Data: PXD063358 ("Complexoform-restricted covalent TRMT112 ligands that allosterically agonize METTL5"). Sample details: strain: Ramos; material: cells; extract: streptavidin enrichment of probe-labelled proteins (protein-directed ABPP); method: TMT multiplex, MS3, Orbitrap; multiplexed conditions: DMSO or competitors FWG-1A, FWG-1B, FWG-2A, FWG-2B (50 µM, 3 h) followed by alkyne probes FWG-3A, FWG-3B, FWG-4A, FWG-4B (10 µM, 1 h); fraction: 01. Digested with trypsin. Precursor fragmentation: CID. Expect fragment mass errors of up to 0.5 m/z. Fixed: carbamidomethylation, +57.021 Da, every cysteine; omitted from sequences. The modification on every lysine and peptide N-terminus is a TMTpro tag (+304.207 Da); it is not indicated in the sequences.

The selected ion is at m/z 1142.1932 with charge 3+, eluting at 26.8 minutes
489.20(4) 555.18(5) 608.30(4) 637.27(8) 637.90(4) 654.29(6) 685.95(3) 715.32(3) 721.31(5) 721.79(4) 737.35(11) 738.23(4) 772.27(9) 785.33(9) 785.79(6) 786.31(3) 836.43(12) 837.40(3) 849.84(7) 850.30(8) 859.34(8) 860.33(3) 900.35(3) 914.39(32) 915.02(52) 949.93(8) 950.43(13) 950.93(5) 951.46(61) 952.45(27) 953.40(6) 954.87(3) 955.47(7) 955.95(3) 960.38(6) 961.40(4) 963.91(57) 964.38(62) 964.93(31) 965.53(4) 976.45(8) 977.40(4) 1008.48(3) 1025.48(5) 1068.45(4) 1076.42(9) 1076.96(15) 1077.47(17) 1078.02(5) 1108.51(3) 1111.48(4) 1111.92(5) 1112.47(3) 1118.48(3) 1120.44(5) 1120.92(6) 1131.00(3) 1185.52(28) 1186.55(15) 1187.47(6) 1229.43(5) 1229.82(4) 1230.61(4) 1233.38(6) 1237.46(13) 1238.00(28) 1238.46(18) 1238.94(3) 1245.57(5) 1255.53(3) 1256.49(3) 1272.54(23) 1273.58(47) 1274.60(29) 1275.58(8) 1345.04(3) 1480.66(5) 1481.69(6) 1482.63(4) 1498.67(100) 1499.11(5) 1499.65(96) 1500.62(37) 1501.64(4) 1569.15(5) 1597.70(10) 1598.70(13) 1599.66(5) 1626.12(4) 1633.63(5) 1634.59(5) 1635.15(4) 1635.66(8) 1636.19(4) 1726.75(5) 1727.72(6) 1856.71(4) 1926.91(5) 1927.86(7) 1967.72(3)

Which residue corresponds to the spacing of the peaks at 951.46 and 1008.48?
Observed 57.02, residue mass 57.02, matched to glycine (G).

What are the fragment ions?
489.20 [y(4)]; 715.32 [y(6)]; 772.27 [y(7)]; 859.34 [y(8)]; 960.38 [y(9)]; 1185.52 [y(11)]; 1272.54 [y(12)]; 1498.67 [y(14)]; 1597.70 [y(15)]; 1726.75 [y(16)]; 1076.42 [y(20)^2]; 1238.00 [y(23)^2]; 608.30 [b(3)]; 737.35 [b(4)]; 836.43 [b(5)]; 951.46 [b(6)]; 1008.48 [b(7)]; 1273.58 [b(9)]; 721.31 [b(11)^2]; 785.33 [b(12)^2]; 850.30 [b(13)^2]; 914.39 [b(14)^2]; 1926.91 [b(15)]; 964.38 [b(15)^2]; 1077.47 [b(17)^2]; 1120.44 [b(18)^2]; 1480.66 [y(14)-H2O]; 1118.48 [b(8)-H2O]; 1108.51 [a(8)]; 1245.57 [a(9)]; 738.23 [b(4) 13C]; 837.40 [b(5) 13C]; 860.33 [y(8) 13C]; 952.45 [b(6) 13C]; 961.40 [y(9) 13C]; 1186.55 [y(11) 13C]; 1274.60 [b(9) 13C]; 1598.70 [y(15) 13C]; 1727.72 [y(16) 13C]; 1927.86 [b(15) 13C]

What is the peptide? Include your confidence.
  SSEEVDGQHPAQEEVPESPQTSGPEAENR (confidence 99%)

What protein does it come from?
CapZ-interacting protein (RCSD1, Q6JBY9), residues 267 to 295.

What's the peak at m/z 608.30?
m/z 608.30 = b(3); the first 3 residues (SSE), charge 1+.

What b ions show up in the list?
b3, b4, b5, b6, b7, b9, b11, b12, b13, b14, b15, b17 and b18.

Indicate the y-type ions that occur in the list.
y4, y6, y7, y8, y9, y11, y12, y14, y15, y16, y20 and y23.